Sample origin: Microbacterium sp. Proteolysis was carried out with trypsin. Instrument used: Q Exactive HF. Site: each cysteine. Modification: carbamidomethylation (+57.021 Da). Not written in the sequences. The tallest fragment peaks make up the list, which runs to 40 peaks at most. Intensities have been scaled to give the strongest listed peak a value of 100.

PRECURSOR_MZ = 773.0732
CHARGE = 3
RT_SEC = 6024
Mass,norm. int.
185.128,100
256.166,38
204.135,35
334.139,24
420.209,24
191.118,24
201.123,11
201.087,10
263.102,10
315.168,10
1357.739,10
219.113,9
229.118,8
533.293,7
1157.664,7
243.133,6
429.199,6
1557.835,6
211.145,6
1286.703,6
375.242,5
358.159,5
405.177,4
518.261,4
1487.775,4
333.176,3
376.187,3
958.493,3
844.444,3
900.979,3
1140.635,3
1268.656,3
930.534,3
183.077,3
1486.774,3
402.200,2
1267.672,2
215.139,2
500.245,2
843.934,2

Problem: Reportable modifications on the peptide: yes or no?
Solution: None.

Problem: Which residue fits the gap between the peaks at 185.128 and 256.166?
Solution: The match is alanine (A): gap 71.038, residue mass 71.037.

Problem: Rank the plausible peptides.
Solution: {"LAAFDLEAEAENLRLQISEGK": "high, 99%"}

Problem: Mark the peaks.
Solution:
ion	m/z
internal-EA-H2O	183.077
b2	185.128
internal-AF-CO	191.118
internal-EA	201.087
internal-IS	201.123
y2	204.135
internal-LE-CO	215.139
internal-AF	219.113
internal-DL	229.118
internal-LE	243.133
b3	256.166
internal-FD	263.102
y3-H2O	315.168
y3	333.176
internal-AFD	334.139
internal-DLE	358.159
internal-FDL	376.187
y4-H2O	402.200
internal-AAFD	405.177
y4	420.209
internal-DLEA	429.199
b5-H2O	500.245
b5	518.261
y5	533.293
y15 2+	843.934
y15 2+ iso1	844.444
y8	930.534
y10-NH3	1140.635
y10	1157.664
y11	1286.703
y12	1357.739
y13	1486.774
y13 iso1	1487.775
y14	1557.835